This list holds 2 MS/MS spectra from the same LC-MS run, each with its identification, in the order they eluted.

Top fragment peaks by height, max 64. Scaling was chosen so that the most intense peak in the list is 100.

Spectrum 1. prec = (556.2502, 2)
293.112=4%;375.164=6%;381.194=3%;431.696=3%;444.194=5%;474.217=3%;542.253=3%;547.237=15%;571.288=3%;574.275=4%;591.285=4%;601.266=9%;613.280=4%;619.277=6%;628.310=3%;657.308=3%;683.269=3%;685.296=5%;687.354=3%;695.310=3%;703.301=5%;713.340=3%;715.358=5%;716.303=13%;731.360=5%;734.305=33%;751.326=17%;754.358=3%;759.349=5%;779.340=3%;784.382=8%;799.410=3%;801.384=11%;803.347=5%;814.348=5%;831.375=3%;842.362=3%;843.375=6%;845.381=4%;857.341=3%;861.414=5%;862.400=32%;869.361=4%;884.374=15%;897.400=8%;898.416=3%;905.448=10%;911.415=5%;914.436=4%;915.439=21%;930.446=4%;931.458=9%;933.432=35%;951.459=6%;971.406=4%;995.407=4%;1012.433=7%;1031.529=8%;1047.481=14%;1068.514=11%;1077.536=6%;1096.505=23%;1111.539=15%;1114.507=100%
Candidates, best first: {"VQKMDQAEY": 0.85}
Protein: ATP-dependent RNA helicase DHX58 (DHX58, Q96C10)
Order not shown by the fragments: K3-A7
Ion assignments:
884.374 → y7
1012.433 → y8
801.384 → b7
930.446 → b8
293.112 → y2-H2O
995.407 → y8-NH3
713.340 → b6-NH3
784.382 → b7-NH3
547.237 → p-H2O²⁺

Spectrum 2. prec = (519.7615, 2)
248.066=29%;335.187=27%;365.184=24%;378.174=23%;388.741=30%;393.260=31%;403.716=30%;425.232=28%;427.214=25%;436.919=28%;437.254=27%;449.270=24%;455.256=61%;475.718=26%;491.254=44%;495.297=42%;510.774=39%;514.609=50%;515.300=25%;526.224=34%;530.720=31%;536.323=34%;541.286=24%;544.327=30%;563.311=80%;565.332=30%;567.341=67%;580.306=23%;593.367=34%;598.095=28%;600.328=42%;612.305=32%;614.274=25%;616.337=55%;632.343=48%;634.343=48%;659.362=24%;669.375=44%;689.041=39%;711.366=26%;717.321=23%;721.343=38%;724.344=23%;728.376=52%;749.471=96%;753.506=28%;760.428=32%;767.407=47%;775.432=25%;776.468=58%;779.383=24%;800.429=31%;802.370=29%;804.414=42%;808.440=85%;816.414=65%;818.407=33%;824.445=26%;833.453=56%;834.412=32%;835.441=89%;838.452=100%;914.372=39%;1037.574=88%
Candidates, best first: {"AEAKLSSFW": 0.85}
Protein: Stalled ribosome sensor GCN1 (GCN1, Q92616)
Order not shown by the fragments: A1-E2, K4-L5, S7-F8
Ion assignments:
526.224 → y4
767.407 → y6
838.452 → y7
600.328 → b6
834.412 → b8
475.718 → y8-NH3²⁺
495.297 → b5-H2O
669.375 → b7-H2O
335.187 → b7-H2O²⁺
816.414 → b8-H2O
510.774 → p-H2O²⁺

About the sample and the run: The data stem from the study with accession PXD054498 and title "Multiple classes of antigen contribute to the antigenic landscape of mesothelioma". Sample origin: Homo sapiens. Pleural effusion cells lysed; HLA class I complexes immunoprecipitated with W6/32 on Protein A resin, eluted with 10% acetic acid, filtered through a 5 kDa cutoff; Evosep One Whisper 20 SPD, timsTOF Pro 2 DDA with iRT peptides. Experimental condition: material: pleural effusion cells; clinical group: epithelioid malignant pleural mesothelioma; extract: HLA class I peptides (W6/32 immunoprecipitation). No protease digestion was performed before the peptides were measured. Analysis was carried out on Bruker Daltonics timsTOF series.